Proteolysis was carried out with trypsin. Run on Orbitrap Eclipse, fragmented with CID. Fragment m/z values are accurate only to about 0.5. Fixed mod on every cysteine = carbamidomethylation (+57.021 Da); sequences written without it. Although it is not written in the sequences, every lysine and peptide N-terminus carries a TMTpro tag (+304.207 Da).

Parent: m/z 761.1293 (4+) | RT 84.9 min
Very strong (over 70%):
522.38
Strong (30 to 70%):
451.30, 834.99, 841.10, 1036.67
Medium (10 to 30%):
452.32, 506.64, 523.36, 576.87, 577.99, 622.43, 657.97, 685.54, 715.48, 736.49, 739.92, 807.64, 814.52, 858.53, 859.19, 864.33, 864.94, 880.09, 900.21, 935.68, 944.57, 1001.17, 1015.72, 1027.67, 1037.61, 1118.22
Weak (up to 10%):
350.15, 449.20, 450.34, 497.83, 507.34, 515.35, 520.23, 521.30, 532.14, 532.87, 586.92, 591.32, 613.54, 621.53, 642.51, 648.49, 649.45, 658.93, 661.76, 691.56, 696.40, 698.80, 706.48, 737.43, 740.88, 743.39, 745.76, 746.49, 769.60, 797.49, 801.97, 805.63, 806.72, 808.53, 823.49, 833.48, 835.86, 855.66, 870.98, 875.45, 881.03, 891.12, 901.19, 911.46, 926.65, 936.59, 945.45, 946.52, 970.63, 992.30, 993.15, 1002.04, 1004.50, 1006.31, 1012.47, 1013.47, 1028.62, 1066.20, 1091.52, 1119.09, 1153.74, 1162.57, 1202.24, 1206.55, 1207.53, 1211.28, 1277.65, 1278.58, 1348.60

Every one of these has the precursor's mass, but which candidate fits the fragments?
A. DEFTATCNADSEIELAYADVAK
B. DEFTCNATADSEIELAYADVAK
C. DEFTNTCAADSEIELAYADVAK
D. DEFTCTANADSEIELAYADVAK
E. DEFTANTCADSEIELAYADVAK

C, sequence DEFTNTCAADSEIELAYADVAK.

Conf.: 0.99
Annotation: 451.30 -> y1, 452.32 -> y1 isotope, 521.30 -> a2 or y7²⁺, 522.38 -> y2, 523.36 -> y2 isotope, 621.53 -> y3, 622.43 -> b8²⁺, 657.97 -> b9²⁺, 696.40 -> b3, 715.48 -> b10²⁺, 736.49 -> y4, 737.43 -> y4 isotope, 797.49 -> b4, 814.52 -> b12-H2O²⁺, 823.49 -> b12²⁺, 864.94 -> y13²⁺, 880.09 -> b13²⁺, 900.21 -> y14²⁺, 911.46 -> b5, 935.68 -> y15²⁺ or b14-H2O²⁺, 944.57 -> b14²⁺, 970.63 -> y6, 1001.17 -> b15²⁺, 1012.47 -> b6, 1013.47 -> b6 isotope, 1015.72 -> y16²⁺, 1027.67 -> b16-H2O²⁺, 1036.67 -> b16²⁺, 1066.20 -> y17²⁺, 1118.22 -> b17²⁺